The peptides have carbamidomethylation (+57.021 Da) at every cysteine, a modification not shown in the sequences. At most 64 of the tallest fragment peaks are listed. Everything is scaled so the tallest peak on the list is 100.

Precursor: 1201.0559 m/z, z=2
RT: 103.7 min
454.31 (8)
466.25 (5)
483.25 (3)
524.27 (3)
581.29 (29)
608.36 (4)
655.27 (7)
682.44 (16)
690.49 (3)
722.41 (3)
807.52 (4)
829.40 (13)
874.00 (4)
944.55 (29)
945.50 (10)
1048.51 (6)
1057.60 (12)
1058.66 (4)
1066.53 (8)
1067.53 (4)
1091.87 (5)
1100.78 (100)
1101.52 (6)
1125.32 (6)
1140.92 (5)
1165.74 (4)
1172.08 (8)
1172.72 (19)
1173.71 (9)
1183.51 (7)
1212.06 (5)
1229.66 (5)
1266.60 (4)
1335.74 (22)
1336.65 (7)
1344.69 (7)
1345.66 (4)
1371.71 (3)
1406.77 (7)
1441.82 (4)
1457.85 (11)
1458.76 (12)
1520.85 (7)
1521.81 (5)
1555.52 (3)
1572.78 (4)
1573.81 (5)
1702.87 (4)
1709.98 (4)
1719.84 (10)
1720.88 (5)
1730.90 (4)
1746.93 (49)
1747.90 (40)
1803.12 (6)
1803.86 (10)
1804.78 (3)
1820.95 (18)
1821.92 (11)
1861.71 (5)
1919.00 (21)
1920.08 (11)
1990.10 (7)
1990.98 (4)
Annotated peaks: 581.29 -> y6; 682.44 -> y7 +T; 829.40 -> y8 +F; 944.55 -> y9 +D; 1057.60 -> y10 +I; 1172.72 -> y11 +D; 1335.74 -> y12 +Y; 1406.77 -> y13 +A; 1520.85 -> y14 +N; 1746.93 -> y16 +PE; 874.00 -> y16^2; 1919.00 -> y18 +GD; 1990.10 -> y19 +A; 1100.78 -> y21^2 +PL; 483.25 -> b5; 655.27 -> b7 +GD; 1066.53 -> b11; 1229.66 -> b12 +Y; 1344.69 -> b13 +D; 1457.85 -> b14 +I; 1572.78 -> b15 +D; 1719.84 -> b16 +F; 1820.95 -> b17 +T; 1048.51 -> b11-H2O; 1702.87 -> b16-NH3; 1803.86 -> b17-NH3; 945.50 -> y9 iso1; 1058.66 -> y10 iso1; 1067.53 -> b11 iso1; 1173.71 -> y11 iso1; 1336.65 -> y12 iso1; 1345.66 -> b13 iso1; 1458.76 -> b14 iso1; 1521.81 -> y14 iso1; 1720.88 -> b16 iso1; 1747.90 -> y16 iso1; 1804.78 -> b17-NH3 iso1; 1821.92 -> b17 iso1; 1920.08 -> y18 iso1; 1990.98 -> y19 iso1
Suggested sequence: SNPLAGDPENAYDIDFTPSNAGK(+8)
Reliability: 99%
Lower-ranked matches: none close
Chemical formula: C97[13C]6H153N25[15N]2O39; Monoisotopic mass: 2400.0961 Da; Precursor mass error: +0.5 ppm; Residues whose order the peaks leave open: S1-N2, P3-L4, G6-D7, P8-E9, P18-K23

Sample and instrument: The sample analysed here came from Staphylococcus aureus subsp. aureus str. Newman. The peptides come from proteins digested with trypsin. MS2 fragmentation method: CID. Fragment masses are of low resolution, good to about 0.5 m/z.